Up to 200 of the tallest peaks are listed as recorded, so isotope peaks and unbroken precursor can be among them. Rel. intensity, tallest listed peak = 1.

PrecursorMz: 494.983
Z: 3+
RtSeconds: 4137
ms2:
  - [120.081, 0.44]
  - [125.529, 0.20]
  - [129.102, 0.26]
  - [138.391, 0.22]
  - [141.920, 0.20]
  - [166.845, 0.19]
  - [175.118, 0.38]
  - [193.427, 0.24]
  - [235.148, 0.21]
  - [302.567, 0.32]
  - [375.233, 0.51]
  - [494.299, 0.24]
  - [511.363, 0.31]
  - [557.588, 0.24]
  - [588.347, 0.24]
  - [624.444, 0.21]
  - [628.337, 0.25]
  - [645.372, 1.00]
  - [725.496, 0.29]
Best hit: KLVGLLTLGNVLSR - 0.99
PTMs: none; Chemical formula: C67H123N19O18; Calculated monoisotopic mass: 1481.9293 Da; Cleavages seen: 7 of 13; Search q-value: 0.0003; Precursor neutral mass: 1481.927 Da
Ion assignments: 645.372 = y6; 375.233 = y3; 175.118 = y1; 511.363 = b5; 725.496 = b7; 628.337 = y6-NH3; 588.347 = y5; 624.444 = b6

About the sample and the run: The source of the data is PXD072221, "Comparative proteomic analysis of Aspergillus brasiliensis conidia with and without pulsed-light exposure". The sample was taken from Aspergillus brasiliensis CBS 101740. Experimental condition: strain: CBS 101740; material: conidia; treatment: untreated control; dose: 0 J/cm2. Protease for the digest: trypsin. The peptides were measured on Q Exactive HF.